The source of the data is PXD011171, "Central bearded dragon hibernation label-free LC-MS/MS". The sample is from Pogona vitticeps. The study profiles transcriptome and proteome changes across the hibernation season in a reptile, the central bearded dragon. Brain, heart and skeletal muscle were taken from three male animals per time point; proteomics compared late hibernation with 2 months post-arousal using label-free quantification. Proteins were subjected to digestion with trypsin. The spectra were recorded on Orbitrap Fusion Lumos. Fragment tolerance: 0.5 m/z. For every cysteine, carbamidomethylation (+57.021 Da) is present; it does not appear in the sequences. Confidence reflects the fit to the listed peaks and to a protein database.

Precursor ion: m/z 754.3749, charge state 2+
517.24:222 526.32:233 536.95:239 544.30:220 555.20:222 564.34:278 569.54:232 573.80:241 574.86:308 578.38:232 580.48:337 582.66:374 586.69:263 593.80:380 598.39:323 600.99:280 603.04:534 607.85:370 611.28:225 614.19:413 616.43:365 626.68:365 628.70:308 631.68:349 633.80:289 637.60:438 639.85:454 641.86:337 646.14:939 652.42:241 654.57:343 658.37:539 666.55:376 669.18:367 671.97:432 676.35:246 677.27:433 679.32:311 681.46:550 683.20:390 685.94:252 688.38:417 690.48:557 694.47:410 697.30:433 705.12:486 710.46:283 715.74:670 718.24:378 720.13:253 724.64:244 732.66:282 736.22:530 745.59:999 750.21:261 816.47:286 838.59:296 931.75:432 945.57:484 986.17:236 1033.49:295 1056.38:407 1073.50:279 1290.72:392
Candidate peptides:
1) SESMQEKNVKEAK (high, 99%)
Molecular formula: C61H106N18O24S | Monoisotopic mass: 1506.7348 Da | Explained intensity: 17% | Bonds covered: 7 of 12 | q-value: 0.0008 | Precursor neutral mass: 1506.735 Da | Stretches of unproven order: S1-S3, N8-V9, K10-E11, A12-K13
Ions assigned:
- 517.24: b9++
- 603.04: y10++
- 688.38: y6
- 745.59: p-H2O++
- 816.47: y7
- 945.57: y8
- 1033.49: b9
- 1073.50: y9
- 1290.72: b11